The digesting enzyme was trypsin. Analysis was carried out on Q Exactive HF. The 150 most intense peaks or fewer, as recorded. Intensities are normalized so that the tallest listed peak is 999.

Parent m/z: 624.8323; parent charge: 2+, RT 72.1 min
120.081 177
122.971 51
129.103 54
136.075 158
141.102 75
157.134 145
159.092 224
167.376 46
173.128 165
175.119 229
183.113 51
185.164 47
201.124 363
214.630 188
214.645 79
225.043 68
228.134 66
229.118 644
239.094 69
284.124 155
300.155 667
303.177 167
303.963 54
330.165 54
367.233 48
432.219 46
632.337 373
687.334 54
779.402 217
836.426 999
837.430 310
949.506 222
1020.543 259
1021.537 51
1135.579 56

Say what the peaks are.
175.119 = y1 | 303.177 = y2 | 432.219 = y3 | 632.337 = y5 | 779.402 = y6 | 836.426 = y7 | 949.506 = y8 | 1020.543 = y9 | 1135.579 = y10 | 229.118 = b2 | 300.155 = b3 | 687.334 = b7-NH3 | 201.124 = a2 | 330.165 = internal SLE | 120.081 = F immonium | 837.430 = y7 isotope

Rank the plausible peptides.
LN[+0.9840]ALGFSLEQR
Confidence: 0.99